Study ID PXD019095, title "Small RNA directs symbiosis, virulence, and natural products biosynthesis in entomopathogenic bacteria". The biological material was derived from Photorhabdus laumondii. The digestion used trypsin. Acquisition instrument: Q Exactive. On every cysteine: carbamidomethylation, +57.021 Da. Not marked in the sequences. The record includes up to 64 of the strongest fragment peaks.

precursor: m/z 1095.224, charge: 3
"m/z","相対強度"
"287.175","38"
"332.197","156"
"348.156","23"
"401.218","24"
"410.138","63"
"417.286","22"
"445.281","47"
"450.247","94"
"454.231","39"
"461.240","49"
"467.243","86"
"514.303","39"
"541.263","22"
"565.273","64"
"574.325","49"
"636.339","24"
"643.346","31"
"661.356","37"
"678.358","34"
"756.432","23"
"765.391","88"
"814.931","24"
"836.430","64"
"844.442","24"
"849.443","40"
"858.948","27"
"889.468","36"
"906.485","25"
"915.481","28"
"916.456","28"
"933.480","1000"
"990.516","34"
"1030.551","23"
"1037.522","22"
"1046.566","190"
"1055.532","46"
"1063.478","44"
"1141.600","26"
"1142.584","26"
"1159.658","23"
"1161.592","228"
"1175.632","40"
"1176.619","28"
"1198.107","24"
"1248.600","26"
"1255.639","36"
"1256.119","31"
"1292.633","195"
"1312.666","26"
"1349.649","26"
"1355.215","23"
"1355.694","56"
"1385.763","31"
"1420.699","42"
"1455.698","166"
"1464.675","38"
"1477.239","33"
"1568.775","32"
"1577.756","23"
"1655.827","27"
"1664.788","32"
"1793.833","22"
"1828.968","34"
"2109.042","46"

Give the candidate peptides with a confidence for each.
FAILESLDTGKPLNESLYMDLPASIDQFR (99%)

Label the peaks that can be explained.
450.247	y3
565.273	y4
678.358	y5
765.391	y6
836.430	y7
933.480	y8
467.243	y8++
1046.566	y9
1161.592	y10
1292.633	y11
1455.698	y12
1568.775	y13
1655.827	y14
2109.042	y18
1198.107	y21++
332.197	b3
445.281	b4
574.325	b5
661.356	b6
889.468	b8
990.516	b9
1175.632	b11
1385.763	b13
814.931	b15++
1828.968	b17
916.456	y8-NH3
643.346	b6-H2O
756.432	b7-H2O
849.443	b16-H2O++
906.485	b17-NH3++
417.286	a4
287.175	int TGK
410.138	int YMD
454.231	int PLNE
541.263	int PLNES
1176.619	b11 13C

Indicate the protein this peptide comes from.
Aldehyde dehydrogenase family protein (GPY51_05675, A0A6L9JKY3), residues 96 to 124.

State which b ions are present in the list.
b3, b4, b5, b6, b8, b9, b11, b13, b15 and b17.